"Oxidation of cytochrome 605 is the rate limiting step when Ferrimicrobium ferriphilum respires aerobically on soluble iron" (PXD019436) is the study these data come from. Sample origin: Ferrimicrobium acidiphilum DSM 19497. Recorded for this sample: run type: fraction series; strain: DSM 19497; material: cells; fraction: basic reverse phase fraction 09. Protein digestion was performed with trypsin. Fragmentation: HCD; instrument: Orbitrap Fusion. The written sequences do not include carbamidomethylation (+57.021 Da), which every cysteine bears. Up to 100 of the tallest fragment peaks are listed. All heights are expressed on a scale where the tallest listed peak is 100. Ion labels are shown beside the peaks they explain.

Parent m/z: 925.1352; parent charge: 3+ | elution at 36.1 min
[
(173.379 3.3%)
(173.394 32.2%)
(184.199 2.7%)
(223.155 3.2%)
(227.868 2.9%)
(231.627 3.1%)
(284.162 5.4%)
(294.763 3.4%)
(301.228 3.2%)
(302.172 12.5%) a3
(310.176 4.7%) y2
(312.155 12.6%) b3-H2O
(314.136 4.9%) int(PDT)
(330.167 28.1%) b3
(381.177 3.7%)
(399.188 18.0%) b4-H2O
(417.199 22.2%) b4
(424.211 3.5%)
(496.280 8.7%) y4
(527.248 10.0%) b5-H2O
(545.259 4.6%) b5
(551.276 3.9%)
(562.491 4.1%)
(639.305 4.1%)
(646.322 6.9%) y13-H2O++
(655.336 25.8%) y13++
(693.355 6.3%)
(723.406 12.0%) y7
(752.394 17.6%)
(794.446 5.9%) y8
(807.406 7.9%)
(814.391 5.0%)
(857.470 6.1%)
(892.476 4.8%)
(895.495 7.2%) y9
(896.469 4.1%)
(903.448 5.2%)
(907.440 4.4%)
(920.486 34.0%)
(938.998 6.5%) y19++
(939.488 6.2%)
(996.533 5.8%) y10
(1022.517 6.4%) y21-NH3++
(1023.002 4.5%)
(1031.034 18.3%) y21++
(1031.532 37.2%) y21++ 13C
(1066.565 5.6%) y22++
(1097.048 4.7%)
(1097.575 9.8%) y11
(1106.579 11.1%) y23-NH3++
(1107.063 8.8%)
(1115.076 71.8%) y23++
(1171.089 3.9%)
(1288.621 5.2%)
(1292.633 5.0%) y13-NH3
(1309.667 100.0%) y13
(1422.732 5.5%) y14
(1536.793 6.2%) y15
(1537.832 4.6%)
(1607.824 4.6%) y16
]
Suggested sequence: [+27.9949]-TSLSQPAPSPTAANLPDTTTAGAVSVYK
How sure: high, 90%
Modified residues: formylation on the N-terminus
Formula: C120H193N31O44
Monoisotopic mass: 2772.3818 Da
Taxon: Ferrimicrobium acidiphilum